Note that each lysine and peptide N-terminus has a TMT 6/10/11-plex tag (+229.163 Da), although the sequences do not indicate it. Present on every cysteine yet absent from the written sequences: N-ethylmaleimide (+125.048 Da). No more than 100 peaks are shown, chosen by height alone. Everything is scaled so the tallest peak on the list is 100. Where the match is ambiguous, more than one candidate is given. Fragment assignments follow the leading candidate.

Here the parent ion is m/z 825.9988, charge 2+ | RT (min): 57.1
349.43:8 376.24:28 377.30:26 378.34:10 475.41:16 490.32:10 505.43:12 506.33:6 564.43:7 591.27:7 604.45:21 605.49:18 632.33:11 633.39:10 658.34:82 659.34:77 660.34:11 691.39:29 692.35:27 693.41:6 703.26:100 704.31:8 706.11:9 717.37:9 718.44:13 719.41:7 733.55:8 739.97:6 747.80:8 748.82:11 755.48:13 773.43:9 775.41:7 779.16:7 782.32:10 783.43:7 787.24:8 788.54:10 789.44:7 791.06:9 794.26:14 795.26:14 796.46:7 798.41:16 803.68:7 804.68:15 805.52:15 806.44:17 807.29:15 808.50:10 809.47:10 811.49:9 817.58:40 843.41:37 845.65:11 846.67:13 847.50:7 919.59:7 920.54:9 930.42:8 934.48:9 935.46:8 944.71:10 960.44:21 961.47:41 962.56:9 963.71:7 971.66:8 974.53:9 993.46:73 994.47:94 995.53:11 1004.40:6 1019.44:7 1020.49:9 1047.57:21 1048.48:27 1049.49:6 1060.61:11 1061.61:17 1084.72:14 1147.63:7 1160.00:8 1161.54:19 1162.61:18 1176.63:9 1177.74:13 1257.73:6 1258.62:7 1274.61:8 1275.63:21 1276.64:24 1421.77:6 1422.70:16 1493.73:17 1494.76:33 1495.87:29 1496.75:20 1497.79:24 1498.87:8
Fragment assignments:
y1: 376.24
y2: 475.41
b2: 490.32
b3: 591.27
y3: 604.45
b5: 806.44
y5: 845.65
b6: 919.59
b7: 1047.57
y7: 1060.61
y8: 1161.54
b8: 1176.63
b9-NH3: 1258.62
y9: 1274.61
b9: 1275.63
Peptide call: FLTSQLQEVK (prob. 90%)
Theoretical neutral mass: 1649.9758 Da; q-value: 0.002; Organism: Mus musculus; Precursor neutral mass: 1649.983 Da; Stretches of unproven order: S4-Q5

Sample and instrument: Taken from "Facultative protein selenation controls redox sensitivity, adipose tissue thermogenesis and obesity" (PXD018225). The sample was sourced from Mus musculus. Proteins were proteolysed with trypsin. Spectra were recorded on LTQ Orbitrap Velos using CID fragmentation. The fragment scans are low resolution (about ±0.5 m/z).